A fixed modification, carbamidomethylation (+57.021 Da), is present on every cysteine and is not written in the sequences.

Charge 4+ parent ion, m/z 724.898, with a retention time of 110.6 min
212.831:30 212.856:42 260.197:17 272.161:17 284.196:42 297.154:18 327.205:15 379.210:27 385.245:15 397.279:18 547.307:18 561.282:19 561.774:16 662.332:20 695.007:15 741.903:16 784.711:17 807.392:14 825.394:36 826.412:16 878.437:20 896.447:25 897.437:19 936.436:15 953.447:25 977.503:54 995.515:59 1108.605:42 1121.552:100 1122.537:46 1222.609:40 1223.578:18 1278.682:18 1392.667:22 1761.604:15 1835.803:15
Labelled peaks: 260.197 is y2; 547.307 is y5; 662.332 is y6; 825.394 is y7; 953.447 is y8; 1121.552 is y10; 561.282 is y10²⁺; 1222.609 is y11; 272.161 is b3; 896.447 is b9; 995.515 is b10; 1108.605 is b11; 1278.682 is b13; 807.392 is y7-H2O; 936.436 is y8-NH3; 878.437 is b9-H2O; 977.503 is b10-H2O; 284.196 is int LK(ac); 297.154 is int PAQ; 385.245 is int LK(ac)T; 397.279 is int LLK(ac)
Assignment: SALSGHLETVILGLLK(ac)TPAQYDASELK, 0.90
Modifications: acetylation on K16; Elemental formula: C130H214N32O42; Bond coverage: 12 of 26; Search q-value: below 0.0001; Order not shown by the fragments: S1-L3, S4-T9, L12-G13, L14-K16, P18-A19, A23-E25, L26-K27

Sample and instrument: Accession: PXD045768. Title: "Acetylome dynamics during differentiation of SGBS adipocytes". Sample organism: Homo sapiens. The study follows how protein lysine acetylation changes as human SGBS preadipocytes differentiate into mature adipocytes. Cells were sampled at the start of differentiation (day 0), at an intermediate stage (day 6) and at the end (day 12), in triplicate. Acetylated peptides were enriched and measured by label-free proteomics alongside the complementary proteome. Digestion: trypsin. The instrument was Q Exactive HF.